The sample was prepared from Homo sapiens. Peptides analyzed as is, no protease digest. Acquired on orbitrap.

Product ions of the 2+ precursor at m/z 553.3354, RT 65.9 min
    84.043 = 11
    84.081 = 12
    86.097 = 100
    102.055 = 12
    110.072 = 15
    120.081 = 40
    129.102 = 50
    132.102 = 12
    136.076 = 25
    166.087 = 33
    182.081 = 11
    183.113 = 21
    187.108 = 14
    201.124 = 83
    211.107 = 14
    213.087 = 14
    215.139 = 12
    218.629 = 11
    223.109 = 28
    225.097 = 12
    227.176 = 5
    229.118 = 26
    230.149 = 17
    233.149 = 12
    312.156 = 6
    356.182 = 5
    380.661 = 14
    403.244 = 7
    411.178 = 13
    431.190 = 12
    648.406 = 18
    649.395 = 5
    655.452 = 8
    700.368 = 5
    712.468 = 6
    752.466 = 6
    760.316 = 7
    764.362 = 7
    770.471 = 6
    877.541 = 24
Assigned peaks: 166.087 = y1 | 223.109 = y2 | 648.406 = y6 | 877.541 = y8 | 229.118 = b2 | 770.471 = b7 | 211.107 = b2-H2O | 312.156 = b3-H2O | 752.466 = b7-H2O | 102.055 = a1 | 201.124 = a2 | 227.176 = int. LL | 230.149 = int. TK | 84.043 = Imm-E-H2O | 84.081 = Imm-K-NH3 | 86.097 = Imm-L/I | 120.081 = Imm-F
Possible sequences:
1) EVTKAKLLGF | toss-up
2) EVTKAKIIGF | toss-up
I/L variants: identical fragment masses.
Precursor neutral mass: 1104.656 Da